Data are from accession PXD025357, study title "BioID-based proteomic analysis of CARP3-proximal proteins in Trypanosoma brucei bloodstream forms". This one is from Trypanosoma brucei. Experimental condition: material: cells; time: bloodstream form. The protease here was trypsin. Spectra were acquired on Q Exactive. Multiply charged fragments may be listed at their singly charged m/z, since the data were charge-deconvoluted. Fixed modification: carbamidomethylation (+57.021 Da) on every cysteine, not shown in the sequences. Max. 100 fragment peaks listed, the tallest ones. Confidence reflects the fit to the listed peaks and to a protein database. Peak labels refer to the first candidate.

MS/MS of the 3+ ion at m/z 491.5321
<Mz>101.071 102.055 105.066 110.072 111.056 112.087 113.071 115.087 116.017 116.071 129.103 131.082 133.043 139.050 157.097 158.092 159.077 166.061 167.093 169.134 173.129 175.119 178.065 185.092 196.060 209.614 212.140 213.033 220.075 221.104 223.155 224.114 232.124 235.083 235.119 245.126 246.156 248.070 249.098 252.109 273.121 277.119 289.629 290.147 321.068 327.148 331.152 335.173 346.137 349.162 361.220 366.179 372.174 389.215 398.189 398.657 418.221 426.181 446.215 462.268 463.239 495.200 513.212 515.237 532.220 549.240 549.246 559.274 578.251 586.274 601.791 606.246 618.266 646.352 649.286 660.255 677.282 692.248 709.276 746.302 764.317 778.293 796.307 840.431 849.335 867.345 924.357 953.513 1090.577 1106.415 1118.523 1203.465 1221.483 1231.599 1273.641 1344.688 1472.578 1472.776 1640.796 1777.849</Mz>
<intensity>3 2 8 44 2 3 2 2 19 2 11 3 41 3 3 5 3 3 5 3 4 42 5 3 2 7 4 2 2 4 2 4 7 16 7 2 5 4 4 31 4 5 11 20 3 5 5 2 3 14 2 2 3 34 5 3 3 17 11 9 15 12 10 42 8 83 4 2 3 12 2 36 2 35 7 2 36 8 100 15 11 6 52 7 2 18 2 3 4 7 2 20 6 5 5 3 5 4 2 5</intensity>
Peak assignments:
y1 +R: 175.12
y2 +D: 290.15
y3 +V: 389.22
y4 +C: 549.25
y5 +C: 709.28
y6 +S: 796.31
y6^2+: 398.66
y7 +A: 867.35
y10 +PPC: 1221.48
b2 +NH: 252.11
b3 +P: 349.16
b4 +P: 446.22
b5 +C: 606.25
b6 +A: 677.28
b7 +S: 764.32
y1-17: 158.09
y2-17: 273.12
y4-17: 532.22
y5-17: 692.25
y5-18^2+: 346.14
y6-18: 778.29
y7-18: 849.34
y9-18: 1106.42
y10-18: 1203.47
b2-17: 235.08
b3-18: 331.15
b6-17: 660.26
b7-18: 746.30
a2: 224.11
a4: 418.22
a5: 578.25
a6: 649.29
precursor: 1472.58
internal AS-28: 131.08
internal AS: 159.08
internal SC-28: 220.08
internal HP: 235.12
internal SC: 248.07
internal CC: 321.07
internal PPCA: 426.18
internal PPCAS: 513.21
Imm-H: 110.07
Imm-R-17: 112.09
Imm-C(cam): 133.04
First choice: NHPPCASCCVDR
Probability: 99%
Also possible: none
PTMs: only the fixed ones
Chemical formula: C56H89N21O20S3
Precursor error: -0.7 ppm
Intensity explained: 62%
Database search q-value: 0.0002
Protein match: Palmitoyltransferase (Tb11.02.4090, Q385E7)
Neutral mass: 1471.574 Da
Order not fixed by the main ion series: N1-H2